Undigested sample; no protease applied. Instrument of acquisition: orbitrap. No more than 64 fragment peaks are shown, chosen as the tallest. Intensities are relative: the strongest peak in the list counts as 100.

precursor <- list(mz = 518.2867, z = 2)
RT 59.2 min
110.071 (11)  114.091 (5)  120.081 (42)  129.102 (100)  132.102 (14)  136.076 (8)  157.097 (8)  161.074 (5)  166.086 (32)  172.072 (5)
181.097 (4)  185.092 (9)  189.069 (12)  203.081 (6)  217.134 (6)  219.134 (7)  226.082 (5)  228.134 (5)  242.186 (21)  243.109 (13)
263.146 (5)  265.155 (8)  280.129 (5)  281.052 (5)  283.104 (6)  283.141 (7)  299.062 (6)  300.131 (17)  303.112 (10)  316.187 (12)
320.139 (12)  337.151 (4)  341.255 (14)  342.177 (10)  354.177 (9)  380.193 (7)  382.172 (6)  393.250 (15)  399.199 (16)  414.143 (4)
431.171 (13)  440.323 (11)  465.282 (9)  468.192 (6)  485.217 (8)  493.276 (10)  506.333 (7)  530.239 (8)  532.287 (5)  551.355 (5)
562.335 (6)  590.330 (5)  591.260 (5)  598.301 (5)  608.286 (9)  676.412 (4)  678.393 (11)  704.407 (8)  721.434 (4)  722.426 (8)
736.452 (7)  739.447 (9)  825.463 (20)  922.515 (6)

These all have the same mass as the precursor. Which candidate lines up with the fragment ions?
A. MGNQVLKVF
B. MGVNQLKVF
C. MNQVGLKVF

Answer: A
The b and y ion matches total 8 for A, 6 for B and 5 for C.

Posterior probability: 0.99
Ions assigned:
Imm-F 120.081
y1 166.086
int GNQ 300.131
int GNQV 399.199
y3 393.250
int VLK 341.255
b4 431.171
b2 189.069
int VLKV 440.323
b3 303.112
int NQV 342.177
y2 265.155
b5 530.239
y4 506.333
a2 161.074
b4-NH3 414.143